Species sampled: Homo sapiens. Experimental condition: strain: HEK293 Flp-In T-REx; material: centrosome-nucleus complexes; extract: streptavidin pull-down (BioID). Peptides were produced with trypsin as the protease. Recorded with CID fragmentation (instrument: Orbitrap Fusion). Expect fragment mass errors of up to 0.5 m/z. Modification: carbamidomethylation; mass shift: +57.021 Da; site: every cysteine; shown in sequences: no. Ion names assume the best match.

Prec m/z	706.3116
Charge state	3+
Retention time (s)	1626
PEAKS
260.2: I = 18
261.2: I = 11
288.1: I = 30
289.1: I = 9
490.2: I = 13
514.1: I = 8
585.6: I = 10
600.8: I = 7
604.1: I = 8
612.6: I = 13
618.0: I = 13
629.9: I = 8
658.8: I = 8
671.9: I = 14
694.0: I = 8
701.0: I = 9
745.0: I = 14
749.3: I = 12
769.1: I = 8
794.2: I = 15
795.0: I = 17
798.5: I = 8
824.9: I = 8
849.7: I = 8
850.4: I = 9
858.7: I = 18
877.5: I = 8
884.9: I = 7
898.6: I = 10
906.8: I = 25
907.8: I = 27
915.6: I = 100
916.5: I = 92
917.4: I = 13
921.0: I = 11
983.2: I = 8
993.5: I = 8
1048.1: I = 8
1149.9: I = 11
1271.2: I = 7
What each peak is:
* 260.2 = a2
* 288.1 = b2
* 289.1 = y2
* 490.2 = y4
* 514.1 = b4-17
* 585.6 = b10^2+
* 749.3 = y6
* 794.2 = y14^2+
* 858.7 = y15^2+
* 877.5 = y7
* 915.6 = y16^2+
Interpretation: TWNEVNSHSNAQCVSNNR
Confidence: firm, 99%
Modifications: only the fixed ones
Formula: C84H129N31O32S
Error: -0.5 ppm
Share of listed intensity explained: 38%
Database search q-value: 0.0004
Source protein: Pericentriolar material 1 protein (PCM1, Q15154)
Position in protein: 556-573
Neutral mass: 2115.913 Da
Residues whose order the peaks leave open: T1-W2, V5-N10, C13-V14, S15-N16, N17-R18